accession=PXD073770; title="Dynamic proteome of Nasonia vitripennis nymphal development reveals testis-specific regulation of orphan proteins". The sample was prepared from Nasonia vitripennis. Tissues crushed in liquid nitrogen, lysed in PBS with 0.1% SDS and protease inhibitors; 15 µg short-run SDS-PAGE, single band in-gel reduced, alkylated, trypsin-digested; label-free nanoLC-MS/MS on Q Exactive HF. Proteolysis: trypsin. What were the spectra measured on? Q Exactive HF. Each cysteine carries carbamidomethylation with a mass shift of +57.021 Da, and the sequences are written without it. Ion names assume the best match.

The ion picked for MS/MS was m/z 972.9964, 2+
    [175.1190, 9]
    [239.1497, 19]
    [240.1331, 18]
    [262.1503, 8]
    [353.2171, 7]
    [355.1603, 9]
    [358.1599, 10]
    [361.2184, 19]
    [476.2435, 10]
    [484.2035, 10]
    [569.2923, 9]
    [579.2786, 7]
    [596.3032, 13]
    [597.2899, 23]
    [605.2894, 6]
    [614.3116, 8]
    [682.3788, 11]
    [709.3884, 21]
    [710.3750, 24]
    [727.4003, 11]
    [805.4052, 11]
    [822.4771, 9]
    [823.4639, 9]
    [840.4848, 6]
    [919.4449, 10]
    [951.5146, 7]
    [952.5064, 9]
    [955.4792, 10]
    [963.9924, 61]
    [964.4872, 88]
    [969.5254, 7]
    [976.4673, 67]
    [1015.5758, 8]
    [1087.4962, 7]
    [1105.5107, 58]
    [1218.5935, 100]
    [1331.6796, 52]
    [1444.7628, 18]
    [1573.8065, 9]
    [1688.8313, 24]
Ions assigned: 175.1190 y1, 262.1503 y2, 361.2184 y3, 476.2435 y4, 605.2894 y5, 805.4052 y7, 919.4449 y8, 976.4673 y9, 1105.5107 y10, 1218.5935 y11, 1331.6796 y12, 1444.7628 y13, 1573.8065 y14, 1688.8313 y15, 614.3116 b5, 727.4003 b6, 840.4848 b7, 969.5254 b8, 1087.4962 y10-H2O, 239.1497 b2-H2O, 240.1331 b2-NH3, 355.1603 b3-NH3, 484.2035 b4-NH3, 596.3032 b5-H2O, 597.2899 b5-NH3, 709.3884 b6-H2O, 710.3750 b6-NH3, 822.4771 b7-H2O, 951.5146 b8-H2O, 952.5064 b8-NH3, 963.9924 precursor-H2O++, 964.4872 precursor-NH3++, 358.1599 internal DEL
Best candidate: QKDELILEGNSLEDVSR, probability 99%
Chemical formula: C81H137N23O32
Calculated mass: 1943.9800 Da
Error: -0.9 ppm
Backbone bonds with an ion: 14 of 16
Source protein: Large ribosomal subunit protein uL6 (A0A7M7TBN8)
Location: 138-154
Neutral mass: 1943.978 Da